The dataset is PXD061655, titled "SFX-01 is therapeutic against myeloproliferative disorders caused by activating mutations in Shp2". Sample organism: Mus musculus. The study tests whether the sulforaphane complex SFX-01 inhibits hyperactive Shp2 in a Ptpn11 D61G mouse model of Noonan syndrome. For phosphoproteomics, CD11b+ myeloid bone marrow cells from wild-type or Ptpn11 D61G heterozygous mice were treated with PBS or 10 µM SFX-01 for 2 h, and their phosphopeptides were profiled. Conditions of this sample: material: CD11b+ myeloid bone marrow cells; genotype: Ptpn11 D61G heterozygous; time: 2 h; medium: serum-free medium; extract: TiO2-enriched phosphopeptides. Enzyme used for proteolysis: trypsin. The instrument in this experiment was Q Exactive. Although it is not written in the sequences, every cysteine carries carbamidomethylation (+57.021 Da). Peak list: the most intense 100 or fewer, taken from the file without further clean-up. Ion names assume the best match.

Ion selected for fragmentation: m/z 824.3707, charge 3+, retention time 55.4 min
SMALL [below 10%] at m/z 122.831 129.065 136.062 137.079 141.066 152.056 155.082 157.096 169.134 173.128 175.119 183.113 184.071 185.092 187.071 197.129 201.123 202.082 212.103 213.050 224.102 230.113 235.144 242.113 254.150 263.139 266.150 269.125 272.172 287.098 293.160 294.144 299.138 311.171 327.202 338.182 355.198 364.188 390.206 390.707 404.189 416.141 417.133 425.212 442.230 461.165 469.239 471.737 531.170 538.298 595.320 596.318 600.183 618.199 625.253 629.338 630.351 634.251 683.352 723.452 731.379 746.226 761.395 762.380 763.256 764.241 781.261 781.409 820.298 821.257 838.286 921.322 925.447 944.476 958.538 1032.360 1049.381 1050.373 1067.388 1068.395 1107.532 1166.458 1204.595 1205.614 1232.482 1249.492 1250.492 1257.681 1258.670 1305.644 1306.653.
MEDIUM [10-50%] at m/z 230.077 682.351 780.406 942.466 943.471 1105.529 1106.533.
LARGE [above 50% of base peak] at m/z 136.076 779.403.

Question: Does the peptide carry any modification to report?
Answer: No, none.

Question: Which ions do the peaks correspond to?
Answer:
175.119 → y1 +R
338.182 → y2 +Y
425.212 → y3 +S
538.298 → y4 +L
595.320 → y5 +G
682.351 → y6 +S
779.403 → y7 +P
390.206 → y7 2+
942.466 → y8 +Y
471.737 → y8 2+
1105.529 → y9 +Y
1204.595 → y10 +V
1305.644 → y11 +T
230.077 → b2 +ND
287.098 → b3 +G
416.141 → b4 +E
531.170 → b5 +D
618.199 → b6 +S
781.261 → b7 +Y
838.286 → b8 +G
1067.388 → b10 +TQ
1166.458 → b11 +V
761.395 → y7-H2O
762.380 → y7-NH3
925.447 → y8-NH3
213.050 → b2-NH3
600.183 → b6-H2O
763.256 → b7-H2O
764.241 → b7-NH3
821.257 → b8-NH3
921.322 → b9-H2O
1049.381 → b10-H2O
1249.492 → b12-H2O
202.082 → a2
157.096 → int(PS-CO)
173.128 → int(VT-CO)
183.113 → int(VT-H2O)
185.092 → int(PS)
187.071 → int(GE)
201.123 → int(VT)
212.103 → int(TQ-H2O)
224.102 → int(PSG-H2O)
230.113 → int(TQ)
235.144 → int(VY-CO)
242.113 → int(PSG)
263.139 → int(VY)
355.198 → int(PSGL)
364.188 → int(TVY)
442.230 → int(PSGLS)
136.076 → immonium Y
137.079 → immonium Y 13C
390.707 → y7 2+ 13C
596.318 → y5 13C
683.352 → y6 13C
780.406 → y7 13C
781.409 → y7 13C2
943.471 → y8 13C
944.476 → y8 13C2
1068.395 → b10 13C
1106.533 → y9 13C
1107.532 → y9 13C2
1250.492 → b12-H2O 13C
1306.653 → y11 13C

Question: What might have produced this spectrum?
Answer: NDGEDSYGTQVTVYYPSGLSYR (0.99)

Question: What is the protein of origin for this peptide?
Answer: Integrin alpha-M (Itgam, P05555), residues 808 to 829; it is shared, with other genes numbering 6.